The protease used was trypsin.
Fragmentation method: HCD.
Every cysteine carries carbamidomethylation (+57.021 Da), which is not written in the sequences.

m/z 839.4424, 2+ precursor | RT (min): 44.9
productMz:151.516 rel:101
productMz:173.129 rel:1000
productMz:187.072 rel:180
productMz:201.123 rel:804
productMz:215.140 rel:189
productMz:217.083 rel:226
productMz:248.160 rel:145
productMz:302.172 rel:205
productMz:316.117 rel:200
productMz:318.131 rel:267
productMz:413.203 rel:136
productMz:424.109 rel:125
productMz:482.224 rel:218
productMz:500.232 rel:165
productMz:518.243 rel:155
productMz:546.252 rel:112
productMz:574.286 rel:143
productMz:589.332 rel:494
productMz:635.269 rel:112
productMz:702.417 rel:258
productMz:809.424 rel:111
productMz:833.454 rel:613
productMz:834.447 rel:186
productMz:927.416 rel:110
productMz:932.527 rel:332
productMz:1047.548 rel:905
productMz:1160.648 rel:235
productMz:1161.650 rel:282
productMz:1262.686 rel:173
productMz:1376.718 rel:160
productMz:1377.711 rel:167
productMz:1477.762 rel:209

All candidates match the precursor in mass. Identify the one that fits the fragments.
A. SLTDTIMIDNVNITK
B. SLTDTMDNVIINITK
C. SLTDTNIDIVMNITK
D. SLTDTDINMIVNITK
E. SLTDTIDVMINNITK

SLTDTIDVMINNITK, listed as E.

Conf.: 99%
Identified fragments: [(173.129, "a2"), (201.123, "b2"), (215.140, "LT internal"), (217.083, "TD internal"), (248.160, "y2"), (302.172, "b3"), (318.131, "TDT internal"), (500.232, "b5-H2O"), (518.243, "b5"), (589.332, "y5"), (702.417, "y6"), (833.454, "y7"), (932.527, "y8"), (1047.548, "y9"), (1160.648, "y10"), (1161.650, "y10 13C"), (1376.718, "y12"), (1377.711, "y12 13C"), (1477.762, "y13")]